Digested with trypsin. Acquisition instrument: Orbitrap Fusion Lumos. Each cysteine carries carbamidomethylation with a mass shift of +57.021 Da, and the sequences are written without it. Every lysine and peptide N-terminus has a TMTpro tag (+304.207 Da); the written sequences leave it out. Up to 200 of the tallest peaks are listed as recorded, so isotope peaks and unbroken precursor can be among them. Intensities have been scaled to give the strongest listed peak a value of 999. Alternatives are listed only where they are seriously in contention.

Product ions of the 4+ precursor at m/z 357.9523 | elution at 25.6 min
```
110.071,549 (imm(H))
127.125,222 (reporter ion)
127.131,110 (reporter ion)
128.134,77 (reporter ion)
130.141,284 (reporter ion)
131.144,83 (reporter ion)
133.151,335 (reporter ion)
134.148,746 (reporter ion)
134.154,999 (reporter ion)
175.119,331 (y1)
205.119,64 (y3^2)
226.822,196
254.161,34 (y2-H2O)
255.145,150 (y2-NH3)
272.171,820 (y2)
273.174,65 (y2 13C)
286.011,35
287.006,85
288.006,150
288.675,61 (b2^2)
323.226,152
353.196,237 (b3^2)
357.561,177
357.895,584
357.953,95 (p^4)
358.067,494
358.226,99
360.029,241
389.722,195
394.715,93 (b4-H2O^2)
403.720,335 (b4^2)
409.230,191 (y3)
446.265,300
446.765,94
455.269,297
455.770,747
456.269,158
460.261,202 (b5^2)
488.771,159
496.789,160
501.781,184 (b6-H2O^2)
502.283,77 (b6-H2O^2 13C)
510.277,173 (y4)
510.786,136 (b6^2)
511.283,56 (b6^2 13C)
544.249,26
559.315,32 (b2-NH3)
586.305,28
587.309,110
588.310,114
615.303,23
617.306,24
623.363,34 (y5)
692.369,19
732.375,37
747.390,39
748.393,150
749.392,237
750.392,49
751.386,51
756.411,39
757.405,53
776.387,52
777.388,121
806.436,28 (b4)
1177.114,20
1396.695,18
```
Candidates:
  RDETLTHPR: almost certain, 99%
PTMs: only the fixed ones
Formula: C54[13C]7H102N18[15N]2O19
Error: -0.3 ppm
Explained intensity: 55%
Cleavages seen: 7 of 8
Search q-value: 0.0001
Precursor neutral mass: 1427.780 Da
Residues the ladder does not order: R1-D2